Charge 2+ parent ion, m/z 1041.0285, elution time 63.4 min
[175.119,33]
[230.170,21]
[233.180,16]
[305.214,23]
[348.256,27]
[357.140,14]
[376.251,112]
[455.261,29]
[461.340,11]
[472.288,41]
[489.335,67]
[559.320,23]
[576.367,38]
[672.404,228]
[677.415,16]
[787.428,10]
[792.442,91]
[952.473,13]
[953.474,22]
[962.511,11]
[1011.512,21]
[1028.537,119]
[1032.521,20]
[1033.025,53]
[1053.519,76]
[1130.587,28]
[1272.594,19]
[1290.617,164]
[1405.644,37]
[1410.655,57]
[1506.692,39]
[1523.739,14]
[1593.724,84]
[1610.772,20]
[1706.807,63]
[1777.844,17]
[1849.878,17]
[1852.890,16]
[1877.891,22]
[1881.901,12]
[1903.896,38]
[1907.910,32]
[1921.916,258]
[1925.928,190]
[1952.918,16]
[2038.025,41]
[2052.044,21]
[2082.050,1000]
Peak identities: 175.119 is y1, 472.288 is y4, 559.320 is y5, 672.404 is y6, 787.428 is y7, 1028.537 is y10, 376.251 is b1, 489.335 is b2, 576.367 is b3, 677.415 is b4, 792.442 is b5, 952.473 is b6, 1053.519 is b7, 1706.807 is b14, 455.261 is y4-NH3, 1011.512 is y10-NH3, 1272.594 is y12-NH3, 348.256 is a1, 461.340 is a2, 1032.521 is precursor-NH3^2+, 357.140 is int PSGD, 305.214 is cleaved tag
ID: (+304.21)-ALSTDC(+57.02)TPSGDLSPLSR (prob. 99%)
Formula: C80[13C]7H146N22[15N]2O32S | Monoisotopic mass: 2080.0431 Da | Precursor error: -0.3 ppm | Bond coverage: 13 of 16 | Protein match: Arf-GAP with GTPase, ANK repeat and PH domain-containing protein 2 (Agap2, Q8CGU4) | Position in protein: 800-816 | Observed mass: 2080.042 Da

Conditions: Organism(s): Rattus norvegicus. Sample details: material: hippocampus; time: aged (70 weeks old at start); tmt mix: ethanol gavage and water gavage rats; fraction: 21. The digesting enzyme was trypsin. Note that the instrument was Q Exactive HF.